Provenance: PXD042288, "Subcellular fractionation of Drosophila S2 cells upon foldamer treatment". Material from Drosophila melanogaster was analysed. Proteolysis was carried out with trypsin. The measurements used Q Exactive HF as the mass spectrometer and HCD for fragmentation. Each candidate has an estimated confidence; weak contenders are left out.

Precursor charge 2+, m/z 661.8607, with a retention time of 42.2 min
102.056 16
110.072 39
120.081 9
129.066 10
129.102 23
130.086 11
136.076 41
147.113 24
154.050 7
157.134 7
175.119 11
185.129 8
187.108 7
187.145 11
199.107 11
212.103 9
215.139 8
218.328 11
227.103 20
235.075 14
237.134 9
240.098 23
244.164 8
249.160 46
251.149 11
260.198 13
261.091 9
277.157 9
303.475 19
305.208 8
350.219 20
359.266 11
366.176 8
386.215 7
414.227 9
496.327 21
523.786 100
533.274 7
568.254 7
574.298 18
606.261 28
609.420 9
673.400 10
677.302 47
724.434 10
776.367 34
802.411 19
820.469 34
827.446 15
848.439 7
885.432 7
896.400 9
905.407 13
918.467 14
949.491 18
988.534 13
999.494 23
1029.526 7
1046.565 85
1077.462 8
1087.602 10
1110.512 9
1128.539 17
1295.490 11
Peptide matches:
1. YLPEFQELRK - 0.90
Modifications: none
Chemical formula: C62H95N15O17
Calculated mass: 1321.7030 Da
Share of listed intensity explained: 36%
Bond coverage: 4 of 9
Taxon: Drosophila melanogaster
Measured neutral mass: 1321.707 Da
Order taken from the database: Y1-L2, P3-E4, Q6-R9
Fragment assignments:
| m/z | ion |
|---|---|
| 102.056 | immonium E |
| 120.081 | immonium F |
| 129.102 | y(1)-H2O |
| 130.086 | y(1)-NH3 |
| 136.076 | immonium Y |
| 147.113 | y(1) |
| 249.160 | a(2) |
| 277.157 | b(2) |
| 523.786 | y(8)++ |
| 673.400 | y(5) |
| 820.469 | y(6) |
| 1046.565 | y(8) |